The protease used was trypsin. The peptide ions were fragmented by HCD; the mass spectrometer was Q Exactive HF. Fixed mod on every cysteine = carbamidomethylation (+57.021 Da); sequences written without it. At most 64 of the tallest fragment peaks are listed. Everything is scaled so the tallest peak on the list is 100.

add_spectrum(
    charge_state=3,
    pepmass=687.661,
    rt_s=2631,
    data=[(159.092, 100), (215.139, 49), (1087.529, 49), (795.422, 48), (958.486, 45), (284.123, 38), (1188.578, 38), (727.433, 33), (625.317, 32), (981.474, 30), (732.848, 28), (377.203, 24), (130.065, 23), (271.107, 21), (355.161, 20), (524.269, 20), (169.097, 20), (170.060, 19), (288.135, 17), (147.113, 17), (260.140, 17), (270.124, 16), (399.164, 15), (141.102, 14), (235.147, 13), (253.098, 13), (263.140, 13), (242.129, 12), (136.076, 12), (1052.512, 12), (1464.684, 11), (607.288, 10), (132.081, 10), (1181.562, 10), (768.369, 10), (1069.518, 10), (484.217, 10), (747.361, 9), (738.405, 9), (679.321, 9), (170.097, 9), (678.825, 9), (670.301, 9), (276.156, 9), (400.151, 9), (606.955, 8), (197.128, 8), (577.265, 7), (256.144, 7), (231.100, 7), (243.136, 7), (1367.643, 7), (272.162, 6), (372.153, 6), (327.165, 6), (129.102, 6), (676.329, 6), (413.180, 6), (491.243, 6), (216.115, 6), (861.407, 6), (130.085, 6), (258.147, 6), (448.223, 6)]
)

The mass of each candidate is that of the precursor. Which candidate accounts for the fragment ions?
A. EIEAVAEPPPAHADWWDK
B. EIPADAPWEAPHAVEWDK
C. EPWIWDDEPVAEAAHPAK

The answer is B, EIPADAPWEAPHAVEWDK. b and y ions matched: 3 for A, 15 for B and 3 for C.

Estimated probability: 99%
Peak identities: 129.102 y1-H2O | 130.085 y1-NH3 | 147.113 y1 | 159.092 imm W | 215.139 a2 | 243.136 b2 | 284.123 internal-PAD | 355.161 internal-PADA | 413.180 internal-PWE | 448.223 y3 | 484.217 internal-APWE | 491.243 y8^2+ | 577.265 y4 | 606.955 y16^3+ | 607.288 y16^3+ isotope | 676.329 y5 | 732.848 y12^2+ | 747.361 y6 | 768.369 y13^2+ | 861.407 y15^2+ | 981.474 y8 | 1052.512 y9 | 1181.562 y10 | 1367.643 y11 | 1464.684 y12